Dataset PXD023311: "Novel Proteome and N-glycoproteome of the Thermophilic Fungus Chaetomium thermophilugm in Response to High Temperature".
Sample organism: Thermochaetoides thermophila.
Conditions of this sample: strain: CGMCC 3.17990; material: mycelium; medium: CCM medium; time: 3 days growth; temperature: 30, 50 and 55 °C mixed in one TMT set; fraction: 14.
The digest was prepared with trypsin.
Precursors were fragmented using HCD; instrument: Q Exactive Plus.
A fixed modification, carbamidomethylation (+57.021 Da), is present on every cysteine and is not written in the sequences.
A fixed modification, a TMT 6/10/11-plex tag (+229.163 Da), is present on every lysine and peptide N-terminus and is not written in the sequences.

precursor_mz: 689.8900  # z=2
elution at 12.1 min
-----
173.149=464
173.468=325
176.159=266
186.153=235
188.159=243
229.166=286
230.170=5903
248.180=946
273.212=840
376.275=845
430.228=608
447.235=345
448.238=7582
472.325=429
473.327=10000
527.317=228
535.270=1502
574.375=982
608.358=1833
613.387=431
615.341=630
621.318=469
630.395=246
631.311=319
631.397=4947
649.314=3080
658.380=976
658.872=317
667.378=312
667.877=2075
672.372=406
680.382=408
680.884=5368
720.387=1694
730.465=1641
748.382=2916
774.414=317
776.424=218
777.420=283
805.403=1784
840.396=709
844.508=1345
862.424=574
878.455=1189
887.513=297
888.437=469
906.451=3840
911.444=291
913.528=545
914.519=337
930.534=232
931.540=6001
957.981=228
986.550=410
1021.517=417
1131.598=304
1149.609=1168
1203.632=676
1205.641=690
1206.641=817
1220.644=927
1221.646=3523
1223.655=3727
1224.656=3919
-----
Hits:
- W(diox)SNVGTPK (90%)
Modified residues: dioxidation on W1
Chemical formula: C56[13C]8H101N13[15N]2O18
Explained intensity: 66%
Bonds covered: 7 of 7
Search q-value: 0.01
Organism: Chaetomium thermophilum
Residues whose order the peaks leave open: none
Interpreted peaks:
y1: 376.275
y2: 473.327
y3: 574.375
y4: 631.397
y5: 730.465
y6: 844.508
y7: 931.540
b1: 448.238
b2: 535.270
b3: 649.314
b4: 748.382
b5: 805.403
b6: 906.451
y4-H2O: 613.387
y7-H2O: 913.528
y7-NH3: 914.519
b6-H2O: 888.437
a3: 621.318
a4: 720.387
a6: 878.455
prec-H2O 2+: 680.884
whole tag: 230.170